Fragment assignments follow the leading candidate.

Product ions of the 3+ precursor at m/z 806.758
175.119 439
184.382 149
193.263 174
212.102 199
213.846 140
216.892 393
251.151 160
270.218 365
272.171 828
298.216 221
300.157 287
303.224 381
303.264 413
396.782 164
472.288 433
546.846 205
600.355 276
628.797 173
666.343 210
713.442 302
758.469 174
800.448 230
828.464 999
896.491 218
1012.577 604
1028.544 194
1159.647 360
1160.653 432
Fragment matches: 175.12 -> y1; 272.17 -> y2; 472.29 -> y4; 600.36 -> y5; 713.44 -> y6; 828.46 -> y7; 1012.58 -> y8; 1159.65 -> y9; 298.22 -> b2; 270.22 -> a2; 300.16 -> internal K(+56.03)D; 1160.65 -> y9 isotope
Suggested sequence: K(+56.03)LFEAEEQDLFK(+56.03)DIQSLPR
Probability: 65%
Other candidates: (+56.03)-KLFEAEEQDLFK(+56.03)DIQSLPR (25%)
Protein match: EH domain-containing protein 1 (EHD1, Q9H4M9) | Residues: 269-287 | Protein's organism: Homo sapiens | Neutral mass: 2417.252 Da

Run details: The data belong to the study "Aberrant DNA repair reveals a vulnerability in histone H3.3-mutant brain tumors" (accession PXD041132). Source species: Homo sapiens. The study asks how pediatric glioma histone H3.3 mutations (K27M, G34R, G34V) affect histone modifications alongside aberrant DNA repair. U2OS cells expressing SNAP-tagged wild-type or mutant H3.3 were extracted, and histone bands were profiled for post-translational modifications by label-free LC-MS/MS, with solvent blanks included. Recorded for this sample: run type: blank. The peptides result from digestion with trypsin. Data were collected with HCD fragmentation on Q Exactive HF.